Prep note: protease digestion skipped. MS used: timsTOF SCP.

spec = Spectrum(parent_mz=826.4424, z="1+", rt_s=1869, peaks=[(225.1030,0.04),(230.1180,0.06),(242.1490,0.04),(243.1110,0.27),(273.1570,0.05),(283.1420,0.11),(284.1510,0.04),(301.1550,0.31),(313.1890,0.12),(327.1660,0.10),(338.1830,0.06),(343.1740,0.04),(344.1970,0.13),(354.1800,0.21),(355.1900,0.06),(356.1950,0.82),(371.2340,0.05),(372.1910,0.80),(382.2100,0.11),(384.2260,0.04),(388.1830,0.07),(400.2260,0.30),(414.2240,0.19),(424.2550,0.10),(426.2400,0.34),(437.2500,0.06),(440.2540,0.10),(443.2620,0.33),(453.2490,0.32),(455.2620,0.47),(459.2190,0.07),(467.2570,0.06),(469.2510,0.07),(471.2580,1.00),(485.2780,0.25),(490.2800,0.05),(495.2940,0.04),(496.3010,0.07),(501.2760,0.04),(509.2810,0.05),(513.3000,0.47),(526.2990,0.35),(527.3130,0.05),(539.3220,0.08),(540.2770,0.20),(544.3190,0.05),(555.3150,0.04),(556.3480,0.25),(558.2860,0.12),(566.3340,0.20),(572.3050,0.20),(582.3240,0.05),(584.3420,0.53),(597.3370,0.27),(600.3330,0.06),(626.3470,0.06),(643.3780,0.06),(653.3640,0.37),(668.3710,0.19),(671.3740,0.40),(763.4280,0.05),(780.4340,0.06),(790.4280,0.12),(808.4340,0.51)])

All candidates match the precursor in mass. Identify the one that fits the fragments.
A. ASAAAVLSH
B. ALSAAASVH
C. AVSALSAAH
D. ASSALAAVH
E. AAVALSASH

A, i.e. ASAAAVLSH. Count the b and y ions that match: 12 for A, 4 for B, 2 for C, 4 for D and 6 for E.

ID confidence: firm, 99%
Matched peaks:
471.2580,b6
356.1950,y3
372.1910,b5
584.3420,b7
808.4340,prec-H2O
455.2620,y4
671.3740,b8
653.3640,b8-H2O
526.2990,y5
443.2620,a6
453.2490,b6-H2O
301.1550,b4
243.1110,y2
597.3370,y6
556.3480,a7
354.1800,b5-H2O
566.3340,b7-H2O
668.3710,y7
344.1970,a5
313.1890,int. AAAV
283.1420,b4-H2O
338.1830,y3-H2O
355.1900,b5-H2O iso1
437.2500,y4-H2O
230.1180,b3
643.3780,a8
273.1570,a4
371.2340,int. AVLS
225.1030,y2-H2O
242.1490,int. AAV